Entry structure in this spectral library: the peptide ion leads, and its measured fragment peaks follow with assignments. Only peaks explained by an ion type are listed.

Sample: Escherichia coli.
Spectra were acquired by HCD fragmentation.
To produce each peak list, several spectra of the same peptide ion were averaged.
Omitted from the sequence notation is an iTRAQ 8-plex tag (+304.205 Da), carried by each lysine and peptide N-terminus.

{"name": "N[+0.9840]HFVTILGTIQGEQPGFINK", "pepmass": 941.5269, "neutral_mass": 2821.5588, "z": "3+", "ms2": [[101.072, 20, "imm. Q"], [110.073, 17, "imm. H"], [155.083, 24, "int. PG"], [279.153, 18, "b2(2+)"], [302.152, 21, "int. PGF"], [305.212, 26, "intact tag"], [315.132, 18, "int. QGE"], [352.689, 21, "b3(2+)"], [402.223, 26, "b4(2+)"], [420.241, 46, "b1"], [443.743, 100, "b5-H2O(2+)"], [451.320, 44, "y1"], [452.748, 65, "b5(2+)"], [490.301, 23, "y6(2+)"], [500.286, 37, "b6-H2O(2+)"], [509.291, 31, "b6(2+)"], [557.300, 26, "b2"], [565.364, 49, "y2"], [565.832, 16, "b7(2+)"], [594.345, 17, "b8(2+)"], [635.864, 37, "b9-H2O(2+)"], [678.452, 23, "y3"], [704.370, 18, "b3"], [803.440, 23, "b4"], [882.543, 15, "y5"], [886.480, 15, "b5-H2O"], [904.485, 17, "b5"], [979.595, 82, "y6"], [1017.569, 19, "b6"], [1130.657, 18, "b7"], [1293.712, 14, "y9"]]}
ID confidence: 99%

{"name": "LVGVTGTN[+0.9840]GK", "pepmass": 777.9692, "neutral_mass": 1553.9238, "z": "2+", "ms2": [[305.210, 39, "intact tag"], [390.300, 14, "a1"], [418.296, 100, "b1"], [451.317, 33, "y1"], [508.339, 40, "y2"], [517.364, 23, "b2"], [574.387, 12, "b3"], [623.365, 13, "y3"], [673.455, 11, "b4"], [1038.574, 15, "y8"], [1137.642, 14, "y9"]]}
ID confidence: 99%

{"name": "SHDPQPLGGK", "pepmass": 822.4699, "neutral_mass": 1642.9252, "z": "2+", "ms2": [[305.212, 26, "intact tag"], [392.245, 19, "b1"], [451.324, 14, "y1"], [565.365, 17, "y3"], [644.333, 100, "b3"], [775.503, 48, "y5"], [869.447, 19, "b5"], [1000.622, 54, "y7"]]}
ID confidence: 99%